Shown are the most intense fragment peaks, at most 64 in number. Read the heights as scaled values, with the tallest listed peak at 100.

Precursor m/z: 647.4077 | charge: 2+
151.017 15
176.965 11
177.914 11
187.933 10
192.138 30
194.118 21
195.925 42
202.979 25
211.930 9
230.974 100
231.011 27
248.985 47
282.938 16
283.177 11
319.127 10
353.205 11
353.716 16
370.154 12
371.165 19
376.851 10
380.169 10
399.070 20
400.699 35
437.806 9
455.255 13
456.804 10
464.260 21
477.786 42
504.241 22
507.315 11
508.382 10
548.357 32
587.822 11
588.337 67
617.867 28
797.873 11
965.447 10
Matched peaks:
ion	m/z
b5	548.36
Putative IDs:
#1 LHAILTPFLLR - toss-up, 60%

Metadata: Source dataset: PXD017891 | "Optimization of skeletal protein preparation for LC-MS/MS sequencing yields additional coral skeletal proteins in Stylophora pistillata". Derived from Stylophora pistillata. Experimental condition: material: skeleton organic matrix; extract: water-insoluble organic matrix (ISOM). Protease used: trypsin. Spectrometer: Orbitrap Fusion Lumos.